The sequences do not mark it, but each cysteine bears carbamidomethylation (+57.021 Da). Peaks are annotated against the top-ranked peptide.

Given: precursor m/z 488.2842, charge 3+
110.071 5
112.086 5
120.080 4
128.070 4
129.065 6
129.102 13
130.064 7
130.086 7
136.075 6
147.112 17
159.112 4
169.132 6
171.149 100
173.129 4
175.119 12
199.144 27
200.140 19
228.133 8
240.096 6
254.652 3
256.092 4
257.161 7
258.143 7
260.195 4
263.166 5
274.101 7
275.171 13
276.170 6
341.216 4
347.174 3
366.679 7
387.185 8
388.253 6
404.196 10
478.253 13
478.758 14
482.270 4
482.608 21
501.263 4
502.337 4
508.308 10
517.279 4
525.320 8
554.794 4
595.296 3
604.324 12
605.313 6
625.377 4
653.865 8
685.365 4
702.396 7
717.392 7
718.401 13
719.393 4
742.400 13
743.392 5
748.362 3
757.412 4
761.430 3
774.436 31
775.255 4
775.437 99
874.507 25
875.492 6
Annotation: 175.119 y1; 525.320 y4; 263.166 y4(2+); 554.794 y10(2+); 604.324 y11(2+); 653.865 y12(2+); 685.365 b6; 742.400 b7; 508.308 y4-17; 254.652 y4-17(2+); 761.430 y7-17; 517.279 y9-18(2+); 120.080 b2-17(2+); 482.270 precursor-18(3+); 482.608 precursor-17(3+); 112.086 R-17 immonium
Possible identities:
- RVVGWSGPVPRPR - 90%
Modified residues: none
Calculated mass: 1461.8317 Da
Explained intensity: 17%
Bonds covered: 7 of 12
Neutral mass: 1461.831 Da
Order taken from the database: G4-S6, P8-V9, P10-P12

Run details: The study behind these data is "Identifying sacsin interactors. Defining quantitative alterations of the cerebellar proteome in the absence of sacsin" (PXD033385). The study covers Homo sapiens and Mus musculus. Sample details: strain: C57BL/6; material: cerebellum; genotype: Sacs knockout; extract: whole tissue lysate (8 M urea); method: Orbitrap Exploris 480. Cleaved with trypsin. The spectra were recorded with HCD fragmentation.